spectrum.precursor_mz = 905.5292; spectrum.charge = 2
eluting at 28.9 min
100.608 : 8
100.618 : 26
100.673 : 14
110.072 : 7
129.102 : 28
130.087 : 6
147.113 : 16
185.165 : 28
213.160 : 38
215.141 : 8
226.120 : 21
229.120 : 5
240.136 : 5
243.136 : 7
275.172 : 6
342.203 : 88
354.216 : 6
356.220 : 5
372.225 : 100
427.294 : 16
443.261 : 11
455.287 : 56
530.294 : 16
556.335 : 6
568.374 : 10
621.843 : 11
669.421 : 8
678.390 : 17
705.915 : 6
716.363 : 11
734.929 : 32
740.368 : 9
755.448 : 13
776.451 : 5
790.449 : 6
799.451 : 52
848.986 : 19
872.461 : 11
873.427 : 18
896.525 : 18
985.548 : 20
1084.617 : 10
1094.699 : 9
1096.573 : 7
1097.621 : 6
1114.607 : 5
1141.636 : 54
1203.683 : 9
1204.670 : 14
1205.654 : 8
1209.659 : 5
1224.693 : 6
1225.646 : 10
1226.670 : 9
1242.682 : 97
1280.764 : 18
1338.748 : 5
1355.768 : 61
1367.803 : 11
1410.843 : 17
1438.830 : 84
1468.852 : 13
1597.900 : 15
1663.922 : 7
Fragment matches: 129.10 (y1-18), 130.09 (y1-17), 147.11 (y1), 185.17 (a2), 213.16 (b2), 215.14 (int. IT), 226.12 (int. PQ), 229.12 (int. VE), 243.14 (int. EI), 275.17 (y2), 342.20 (b3), 354.22 (y3-18), 356.22 (int. EII), 372.23 (y3), 427.29 (a4), 443.26 (y4), 455.29 (b4), 530.29 (y5), 568.37 (b5), 621.84 (y12^2), 669.42 (b6), 678.39 (y13^2), 716.36 (y7), 734.93 (y14^2), 790.45 (y15-18^2), 799.45 (y15^2), 848.99 (y16^2), 872.46 (y8), 896.53 (precursor-18^2), 985.55 (y9), 1084.62 (y10), 1094.70 (b10), 1141.64 (y11), 1225.65 (y12-17), 1242.68 (y12), 1280.76 (b12), 1338.75 (y13-17), 1355.77 (y13), 1367.80 (b13), 1410.84 (a14), 1438.83 (b14), 1468.85 (y14), 1597.90 (y15)
Possible identities:
#1 IVEIITGVIRGESAPQK	99%
Modifications: none
Elemental formula: C80H140N22O25
Calculated mass: 1809.0360 Da
Error: +4.3 ppm
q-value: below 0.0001
Neutral mass: 1809.044 Da

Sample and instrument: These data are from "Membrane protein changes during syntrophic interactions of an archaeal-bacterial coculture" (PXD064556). Organisms in this study: Nitratidesulfovibrio vulgaris str. Hildenborough and Methanococcus maripaludis S2. Experimental condition: treatment: monoculture; material: whole cells; medium: CCMA medium, anaerobic, 37 °C; time: stationary phase. Proteins were proteolysed with trypsin. Instrument and fragmentation method: Orbitrap Exploris 480, HCD.